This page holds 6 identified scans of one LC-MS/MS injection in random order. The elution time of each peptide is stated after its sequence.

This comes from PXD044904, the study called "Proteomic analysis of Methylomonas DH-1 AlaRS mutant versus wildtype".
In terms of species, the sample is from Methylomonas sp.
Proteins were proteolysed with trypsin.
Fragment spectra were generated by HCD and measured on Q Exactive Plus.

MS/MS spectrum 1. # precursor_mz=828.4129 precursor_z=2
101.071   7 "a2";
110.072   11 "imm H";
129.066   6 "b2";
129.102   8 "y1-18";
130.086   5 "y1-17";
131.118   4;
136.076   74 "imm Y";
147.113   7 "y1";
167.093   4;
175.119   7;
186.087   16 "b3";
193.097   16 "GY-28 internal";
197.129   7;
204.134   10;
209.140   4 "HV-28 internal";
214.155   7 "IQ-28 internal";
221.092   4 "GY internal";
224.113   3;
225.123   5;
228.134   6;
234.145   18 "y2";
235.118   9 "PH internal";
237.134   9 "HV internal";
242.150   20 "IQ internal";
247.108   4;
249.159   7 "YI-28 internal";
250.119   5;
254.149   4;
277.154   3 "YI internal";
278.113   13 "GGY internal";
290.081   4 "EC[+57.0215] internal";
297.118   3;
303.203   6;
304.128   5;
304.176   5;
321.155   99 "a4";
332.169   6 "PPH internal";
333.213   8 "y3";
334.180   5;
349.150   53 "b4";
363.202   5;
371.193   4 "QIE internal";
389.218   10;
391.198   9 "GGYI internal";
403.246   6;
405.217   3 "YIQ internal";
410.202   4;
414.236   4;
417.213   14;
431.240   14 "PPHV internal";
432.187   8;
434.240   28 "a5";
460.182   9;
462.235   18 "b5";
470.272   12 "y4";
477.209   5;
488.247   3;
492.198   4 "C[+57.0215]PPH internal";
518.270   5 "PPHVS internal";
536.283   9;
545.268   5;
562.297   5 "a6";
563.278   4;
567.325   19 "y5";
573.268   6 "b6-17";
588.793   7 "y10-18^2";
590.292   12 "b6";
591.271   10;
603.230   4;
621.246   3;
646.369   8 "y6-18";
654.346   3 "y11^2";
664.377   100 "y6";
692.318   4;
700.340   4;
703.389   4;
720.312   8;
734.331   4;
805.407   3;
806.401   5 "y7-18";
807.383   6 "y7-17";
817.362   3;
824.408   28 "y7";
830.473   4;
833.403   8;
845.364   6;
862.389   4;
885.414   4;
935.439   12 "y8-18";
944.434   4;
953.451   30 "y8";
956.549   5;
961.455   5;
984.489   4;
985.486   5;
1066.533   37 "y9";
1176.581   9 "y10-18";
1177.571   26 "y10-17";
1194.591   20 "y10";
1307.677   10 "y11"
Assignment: AGGYIQIEC[+57.0215]PPHVSK
Probability correct: 0.99
Eluted at 21.1 min

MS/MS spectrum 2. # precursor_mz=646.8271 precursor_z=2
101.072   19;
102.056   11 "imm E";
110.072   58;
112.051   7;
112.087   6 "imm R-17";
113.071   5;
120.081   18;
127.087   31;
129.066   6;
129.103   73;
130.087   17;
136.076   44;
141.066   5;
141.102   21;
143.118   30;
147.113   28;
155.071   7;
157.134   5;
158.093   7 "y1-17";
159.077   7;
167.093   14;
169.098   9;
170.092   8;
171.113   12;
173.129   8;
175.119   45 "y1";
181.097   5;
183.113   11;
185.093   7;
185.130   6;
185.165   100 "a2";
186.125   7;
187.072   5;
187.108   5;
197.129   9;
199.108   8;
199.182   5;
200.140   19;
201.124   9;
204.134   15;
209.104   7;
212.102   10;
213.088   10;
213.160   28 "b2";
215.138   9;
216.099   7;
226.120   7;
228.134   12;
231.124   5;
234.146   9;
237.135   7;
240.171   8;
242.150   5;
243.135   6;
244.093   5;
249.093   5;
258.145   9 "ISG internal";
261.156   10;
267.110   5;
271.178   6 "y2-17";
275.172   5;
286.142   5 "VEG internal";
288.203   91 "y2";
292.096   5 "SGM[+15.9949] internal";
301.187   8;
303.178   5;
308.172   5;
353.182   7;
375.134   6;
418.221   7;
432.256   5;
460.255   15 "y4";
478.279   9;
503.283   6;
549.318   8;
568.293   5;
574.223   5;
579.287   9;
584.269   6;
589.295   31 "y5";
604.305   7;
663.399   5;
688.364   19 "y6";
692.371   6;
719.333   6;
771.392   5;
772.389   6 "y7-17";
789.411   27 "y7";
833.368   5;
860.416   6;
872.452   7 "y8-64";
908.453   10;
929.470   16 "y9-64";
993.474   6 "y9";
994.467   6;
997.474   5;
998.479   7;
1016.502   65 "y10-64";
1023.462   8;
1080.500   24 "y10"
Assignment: VISGM[+15.9949]TVEGDLR
Probability correct: 0.99
Eluted at 21.9 min

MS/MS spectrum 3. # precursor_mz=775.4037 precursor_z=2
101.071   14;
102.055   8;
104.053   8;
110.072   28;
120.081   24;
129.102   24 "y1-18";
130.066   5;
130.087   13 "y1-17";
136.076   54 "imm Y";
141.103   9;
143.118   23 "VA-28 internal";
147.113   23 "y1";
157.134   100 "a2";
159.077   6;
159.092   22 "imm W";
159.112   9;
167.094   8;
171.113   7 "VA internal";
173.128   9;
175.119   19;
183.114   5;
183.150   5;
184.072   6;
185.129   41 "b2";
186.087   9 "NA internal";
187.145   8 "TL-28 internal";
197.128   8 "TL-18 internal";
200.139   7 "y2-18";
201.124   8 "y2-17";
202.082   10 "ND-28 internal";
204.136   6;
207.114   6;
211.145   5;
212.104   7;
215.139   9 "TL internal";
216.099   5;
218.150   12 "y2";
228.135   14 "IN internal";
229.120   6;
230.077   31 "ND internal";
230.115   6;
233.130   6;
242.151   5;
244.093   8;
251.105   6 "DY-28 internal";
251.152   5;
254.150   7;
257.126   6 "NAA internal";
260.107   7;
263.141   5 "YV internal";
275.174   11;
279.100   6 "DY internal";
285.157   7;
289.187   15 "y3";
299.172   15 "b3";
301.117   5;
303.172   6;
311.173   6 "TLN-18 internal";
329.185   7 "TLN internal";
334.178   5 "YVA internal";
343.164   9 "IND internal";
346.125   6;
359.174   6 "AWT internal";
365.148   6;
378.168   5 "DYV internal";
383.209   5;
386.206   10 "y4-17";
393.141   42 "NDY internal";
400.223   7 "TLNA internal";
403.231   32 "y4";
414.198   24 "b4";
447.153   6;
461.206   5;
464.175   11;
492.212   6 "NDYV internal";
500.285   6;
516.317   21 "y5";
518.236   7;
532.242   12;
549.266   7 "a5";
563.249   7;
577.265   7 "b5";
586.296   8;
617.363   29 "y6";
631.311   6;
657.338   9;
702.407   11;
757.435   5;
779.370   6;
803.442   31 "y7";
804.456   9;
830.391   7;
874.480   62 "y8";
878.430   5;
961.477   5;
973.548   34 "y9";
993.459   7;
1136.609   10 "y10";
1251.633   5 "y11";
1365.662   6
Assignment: AINDYVAWTLNAAK
Probability correct: 0.99
Eluted at 39.4 min

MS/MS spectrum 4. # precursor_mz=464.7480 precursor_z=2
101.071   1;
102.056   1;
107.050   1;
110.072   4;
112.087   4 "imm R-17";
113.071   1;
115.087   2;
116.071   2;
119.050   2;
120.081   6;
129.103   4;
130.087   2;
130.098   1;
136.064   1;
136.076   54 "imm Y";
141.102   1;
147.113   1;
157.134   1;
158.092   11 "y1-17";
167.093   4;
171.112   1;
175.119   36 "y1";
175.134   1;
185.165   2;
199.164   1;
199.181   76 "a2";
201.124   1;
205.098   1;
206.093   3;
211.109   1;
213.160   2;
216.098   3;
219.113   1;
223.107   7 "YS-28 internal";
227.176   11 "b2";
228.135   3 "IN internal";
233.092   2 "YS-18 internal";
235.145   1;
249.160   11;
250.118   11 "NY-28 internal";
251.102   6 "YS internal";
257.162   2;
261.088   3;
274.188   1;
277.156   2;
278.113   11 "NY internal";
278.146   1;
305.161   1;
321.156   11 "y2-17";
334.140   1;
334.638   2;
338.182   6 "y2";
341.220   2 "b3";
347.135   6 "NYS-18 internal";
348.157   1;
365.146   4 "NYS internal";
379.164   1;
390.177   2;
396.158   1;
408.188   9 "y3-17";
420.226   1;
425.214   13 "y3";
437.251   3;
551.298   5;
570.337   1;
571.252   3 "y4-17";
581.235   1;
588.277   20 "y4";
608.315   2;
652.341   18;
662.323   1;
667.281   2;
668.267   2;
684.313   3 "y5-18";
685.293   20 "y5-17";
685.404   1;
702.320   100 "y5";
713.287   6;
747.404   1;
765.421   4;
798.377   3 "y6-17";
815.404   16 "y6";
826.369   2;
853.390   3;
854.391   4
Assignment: LINYSYR
Probability correct: 0.99
Eluted at 19.0 min

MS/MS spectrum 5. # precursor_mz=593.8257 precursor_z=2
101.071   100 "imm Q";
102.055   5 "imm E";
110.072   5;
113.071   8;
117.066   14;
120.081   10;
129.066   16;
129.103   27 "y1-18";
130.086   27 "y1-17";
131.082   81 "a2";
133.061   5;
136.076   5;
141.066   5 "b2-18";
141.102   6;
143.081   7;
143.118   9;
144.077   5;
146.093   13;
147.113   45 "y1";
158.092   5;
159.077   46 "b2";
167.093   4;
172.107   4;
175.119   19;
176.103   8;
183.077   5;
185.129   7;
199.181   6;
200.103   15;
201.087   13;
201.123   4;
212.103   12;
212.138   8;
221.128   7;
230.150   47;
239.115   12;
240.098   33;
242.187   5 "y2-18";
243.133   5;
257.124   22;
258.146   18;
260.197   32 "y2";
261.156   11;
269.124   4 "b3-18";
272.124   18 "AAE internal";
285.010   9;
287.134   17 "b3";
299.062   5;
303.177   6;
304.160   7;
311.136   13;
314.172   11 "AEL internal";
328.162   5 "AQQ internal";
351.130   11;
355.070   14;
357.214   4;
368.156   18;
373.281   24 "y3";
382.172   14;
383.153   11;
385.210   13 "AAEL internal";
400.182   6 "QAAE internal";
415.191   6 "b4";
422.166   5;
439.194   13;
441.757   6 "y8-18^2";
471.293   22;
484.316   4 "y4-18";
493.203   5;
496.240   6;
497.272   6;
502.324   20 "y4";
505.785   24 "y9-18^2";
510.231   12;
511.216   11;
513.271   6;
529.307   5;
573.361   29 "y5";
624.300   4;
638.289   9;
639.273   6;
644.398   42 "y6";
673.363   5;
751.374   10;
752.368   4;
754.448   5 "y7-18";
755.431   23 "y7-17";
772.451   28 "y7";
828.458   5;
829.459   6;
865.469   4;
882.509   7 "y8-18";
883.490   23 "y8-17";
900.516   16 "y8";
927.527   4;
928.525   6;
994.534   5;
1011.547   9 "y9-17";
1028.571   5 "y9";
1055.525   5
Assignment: SAQQQAAELLK
Probability correct: 0.99
Eluted at 20.5 min

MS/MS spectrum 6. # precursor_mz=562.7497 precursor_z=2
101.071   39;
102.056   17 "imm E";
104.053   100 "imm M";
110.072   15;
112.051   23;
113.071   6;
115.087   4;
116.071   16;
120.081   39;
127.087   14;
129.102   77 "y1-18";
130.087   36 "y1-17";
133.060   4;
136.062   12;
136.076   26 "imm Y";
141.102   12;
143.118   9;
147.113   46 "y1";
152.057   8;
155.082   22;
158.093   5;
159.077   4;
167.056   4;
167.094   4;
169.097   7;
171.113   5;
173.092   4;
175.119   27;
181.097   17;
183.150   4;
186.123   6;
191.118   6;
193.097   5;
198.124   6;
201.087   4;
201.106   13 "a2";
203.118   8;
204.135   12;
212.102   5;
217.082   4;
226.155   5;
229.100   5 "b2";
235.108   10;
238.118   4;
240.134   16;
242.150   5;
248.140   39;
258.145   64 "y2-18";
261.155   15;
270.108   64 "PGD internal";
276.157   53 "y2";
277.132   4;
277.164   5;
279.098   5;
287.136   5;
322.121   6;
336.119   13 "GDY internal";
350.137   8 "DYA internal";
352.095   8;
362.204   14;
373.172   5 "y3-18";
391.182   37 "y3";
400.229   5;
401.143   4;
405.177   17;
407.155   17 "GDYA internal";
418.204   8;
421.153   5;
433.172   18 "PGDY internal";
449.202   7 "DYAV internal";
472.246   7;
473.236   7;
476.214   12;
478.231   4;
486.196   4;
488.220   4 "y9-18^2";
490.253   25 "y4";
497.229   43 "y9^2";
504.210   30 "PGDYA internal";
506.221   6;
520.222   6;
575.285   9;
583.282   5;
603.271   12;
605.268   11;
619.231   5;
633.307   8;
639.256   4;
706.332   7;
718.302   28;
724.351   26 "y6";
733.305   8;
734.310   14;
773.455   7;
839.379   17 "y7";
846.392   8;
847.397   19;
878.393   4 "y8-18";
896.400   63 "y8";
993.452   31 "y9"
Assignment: MPGDYAVDEK
Probability correct: 0.99
Eluted at 18.2 min